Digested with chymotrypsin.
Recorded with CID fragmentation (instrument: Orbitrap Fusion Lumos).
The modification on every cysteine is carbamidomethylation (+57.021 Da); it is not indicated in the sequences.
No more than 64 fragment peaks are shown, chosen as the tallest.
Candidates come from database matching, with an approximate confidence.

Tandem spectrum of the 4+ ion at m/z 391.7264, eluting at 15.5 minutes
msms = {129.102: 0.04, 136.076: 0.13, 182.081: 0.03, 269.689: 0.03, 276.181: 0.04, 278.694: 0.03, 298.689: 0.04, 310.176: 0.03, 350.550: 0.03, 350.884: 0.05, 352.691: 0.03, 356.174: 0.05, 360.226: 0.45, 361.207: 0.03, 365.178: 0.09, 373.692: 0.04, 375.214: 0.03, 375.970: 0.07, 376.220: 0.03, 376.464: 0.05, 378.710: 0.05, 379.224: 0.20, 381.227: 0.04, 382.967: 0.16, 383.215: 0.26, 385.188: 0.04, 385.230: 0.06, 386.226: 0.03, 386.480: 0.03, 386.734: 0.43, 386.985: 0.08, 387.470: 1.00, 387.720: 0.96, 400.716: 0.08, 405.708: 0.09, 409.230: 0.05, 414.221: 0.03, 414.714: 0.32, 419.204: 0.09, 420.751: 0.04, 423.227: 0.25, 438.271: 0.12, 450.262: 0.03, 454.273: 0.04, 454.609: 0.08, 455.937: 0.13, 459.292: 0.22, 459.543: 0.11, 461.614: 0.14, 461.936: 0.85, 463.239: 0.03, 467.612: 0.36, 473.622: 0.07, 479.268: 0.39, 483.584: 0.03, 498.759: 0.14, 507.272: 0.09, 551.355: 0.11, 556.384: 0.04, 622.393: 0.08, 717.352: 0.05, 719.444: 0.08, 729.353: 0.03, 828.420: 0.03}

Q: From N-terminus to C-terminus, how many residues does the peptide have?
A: Its length is 14 residues.

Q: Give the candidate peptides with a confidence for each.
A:
  KERTGSSVPAIKKY 0.99

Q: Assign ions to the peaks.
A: Y immonium at 136.076; y1 at 182.081; y4(2+) at 276.181; y2 at 310.176; y6(2+) at 360.226; b7-NH3(2+) at 365.178; b7(2+) at 373.692; p-NH3(4+) at 387.470; p-NH3(4+) isotope at 387.720; b8-H2O(2+) at 414.221; b8-NH3(2+) at 414.714; b8(2+) at 423.227; y3 at 438.271; b9-NH3(2+) at 463.239; y13(3+) at 479.268; b10-NH3(2+) at 498.759; b10(2+) at 507.272; y4 at 551.355; y5 at 622.393; y6 at 719.444; b7-NH3 at 729.353; b8-NH3 at 828.420

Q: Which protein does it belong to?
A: Uncharacterized protein (CHLRE_13g567450v5, A8HRZ0), residues 62 to 75.

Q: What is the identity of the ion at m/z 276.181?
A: For m/z 276.181, the assignment is y4(2+): the last 4 residues (IKKY), charge 2+.